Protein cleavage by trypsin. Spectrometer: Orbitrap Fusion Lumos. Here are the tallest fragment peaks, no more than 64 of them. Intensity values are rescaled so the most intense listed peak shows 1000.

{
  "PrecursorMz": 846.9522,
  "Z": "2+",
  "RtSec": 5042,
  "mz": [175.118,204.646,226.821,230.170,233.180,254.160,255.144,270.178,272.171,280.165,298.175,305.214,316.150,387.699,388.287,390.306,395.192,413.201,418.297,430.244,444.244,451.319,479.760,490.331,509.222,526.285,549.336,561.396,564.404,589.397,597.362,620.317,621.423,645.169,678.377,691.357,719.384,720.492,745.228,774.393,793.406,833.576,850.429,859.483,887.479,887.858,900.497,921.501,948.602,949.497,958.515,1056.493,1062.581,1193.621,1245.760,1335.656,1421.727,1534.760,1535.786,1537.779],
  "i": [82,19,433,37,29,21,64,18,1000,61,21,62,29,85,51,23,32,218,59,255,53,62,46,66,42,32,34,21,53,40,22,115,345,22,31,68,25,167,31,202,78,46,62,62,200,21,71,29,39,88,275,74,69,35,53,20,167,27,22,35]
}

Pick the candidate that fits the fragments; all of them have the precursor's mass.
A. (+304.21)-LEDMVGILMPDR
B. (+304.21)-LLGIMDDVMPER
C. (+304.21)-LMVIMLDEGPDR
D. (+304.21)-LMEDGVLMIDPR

D

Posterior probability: 0.99
Marked peaks:
mz,ion
175.118,y1
254.160,y2-18
255.144,y2-17
270.178,int GVL
272.171,y2
305.214,whole tag
390.306,a1
418.297,b1
549.336,b2
678.377,b3
793.406,b4
850.429,b5
900.497,y8
921.501,a6
949.497,b6
1062.581,b7
1193.621,b8
1421.727,b10